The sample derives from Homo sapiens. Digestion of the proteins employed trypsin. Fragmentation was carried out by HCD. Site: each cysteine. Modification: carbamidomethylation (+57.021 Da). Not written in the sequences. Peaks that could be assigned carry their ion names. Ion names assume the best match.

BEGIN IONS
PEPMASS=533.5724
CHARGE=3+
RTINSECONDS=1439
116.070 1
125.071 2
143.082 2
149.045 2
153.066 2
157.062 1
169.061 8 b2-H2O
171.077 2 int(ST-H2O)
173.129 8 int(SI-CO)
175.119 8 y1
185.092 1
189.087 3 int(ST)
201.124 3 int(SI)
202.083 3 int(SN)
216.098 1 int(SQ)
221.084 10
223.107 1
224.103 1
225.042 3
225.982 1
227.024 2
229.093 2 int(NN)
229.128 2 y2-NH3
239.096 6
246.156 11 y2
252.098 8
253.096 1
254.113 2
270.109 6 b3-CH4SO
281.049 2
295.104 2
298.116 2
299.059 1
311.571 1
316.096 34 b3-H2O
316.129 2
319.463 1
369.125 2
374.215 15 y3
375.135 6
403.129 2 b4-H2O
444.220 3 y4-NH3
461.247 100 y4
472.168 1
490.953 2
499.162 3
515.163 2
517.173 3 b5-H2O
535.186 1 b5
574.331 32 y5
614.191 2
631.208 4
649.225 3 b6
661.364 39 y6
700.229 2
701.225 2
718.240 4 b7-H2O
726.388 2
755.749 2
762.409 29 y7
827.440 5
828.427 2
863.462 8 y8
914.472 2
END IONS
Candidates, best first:
1) EGM[Oxidation]SNNSTTSISQAR: near certain
PTMs: oxidation on M3 | Formula: C60H103N21O28S | Calculated mass: 1597.7002 Da | Intensity explained: 77% | Bond coverage: 10 of 14 | Protein match: Guanine nucleotide-binding protein G(I)/G(S)/G(O) subunit gamma-4 (GNG4, P50150) | Protein positions: 3-17 | Organism: Homo sapiens